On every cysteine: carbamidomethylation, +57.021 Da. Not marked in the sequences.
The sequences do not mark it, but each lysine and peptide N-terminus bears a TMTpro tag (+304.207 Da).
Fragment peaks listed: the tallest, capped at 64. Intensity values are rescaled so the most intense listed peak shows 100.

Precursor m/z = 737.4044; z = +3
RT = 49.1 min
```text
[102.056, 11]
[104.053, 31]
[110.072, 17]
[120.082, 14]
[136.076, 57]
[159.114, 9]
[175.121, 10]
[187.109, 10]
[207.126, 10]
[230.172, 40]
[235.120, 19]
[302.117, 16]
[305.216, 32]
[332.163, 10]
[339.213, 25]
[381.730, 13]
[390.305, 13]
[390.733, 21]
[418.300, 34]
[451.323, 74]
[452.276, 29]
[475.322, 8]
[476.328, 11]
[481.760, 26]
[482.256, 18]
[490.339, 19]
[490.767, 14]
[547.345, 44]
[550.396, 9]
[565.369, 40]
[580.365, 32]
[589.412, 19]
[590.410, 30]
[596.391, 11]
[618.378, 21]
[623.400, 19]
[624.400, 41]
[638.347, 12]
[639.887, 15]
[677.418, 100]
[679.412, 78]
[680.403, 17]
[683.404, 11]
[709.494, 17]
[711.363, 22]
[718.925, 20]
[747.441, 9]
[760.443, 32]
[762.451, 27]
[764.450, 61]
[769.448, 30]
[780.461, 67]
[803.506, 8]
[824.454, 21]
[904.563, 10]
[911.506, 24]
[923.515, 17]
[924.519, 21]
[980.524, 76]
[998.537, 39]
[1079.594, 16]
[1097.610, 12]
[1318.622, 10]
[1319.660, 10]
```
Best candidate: FLNTMSVYSVSPEK, probability 90%
Modified residues: only the fixed ones | Calculated mass: 2209.1950 Da | Error: -1.6 ppm | Bond coverage: 10 of 13 | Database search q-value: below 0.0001 | Source protein: Lysophosphatidic acid phosphatase type 6 (Acp6, Q8BP40) | Position in protein: 390-403 | Observed mass: 2209.191 Da | Residues the ladder does not order: F1-L2, Y8-V10
Peak labels: 102.06 = imm(E), 104.05 = imm(M), 120.08 = imm(F), 136.08 = imm(Y), 159.11 = internal-SV-CO, 187.11 = internal-SV, 305.22 = whole tag, 339.21 = y3²⁺, 451.32 = y1, 565.37 = b2, 580.37 = y2, 677.42 = y3, 679.41 = b3, 762.45 = b4-H2O, 764.45 = y4, 780.46 = b4, 911.51 = b5, 980.52 = b6-H2O, 998.54 = b6, 1079.59 = b7-H2O, 1097.61 = b7

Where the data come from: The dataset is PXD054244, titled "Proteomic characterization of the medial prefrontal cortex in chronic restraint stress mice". This one is from Mus musculus. Recorded for this sample: material: medial prefrontal cortex. Enzyme used for proteolysis: trypsin. The spectra were recorded on Orbitrap Fusion Lumos.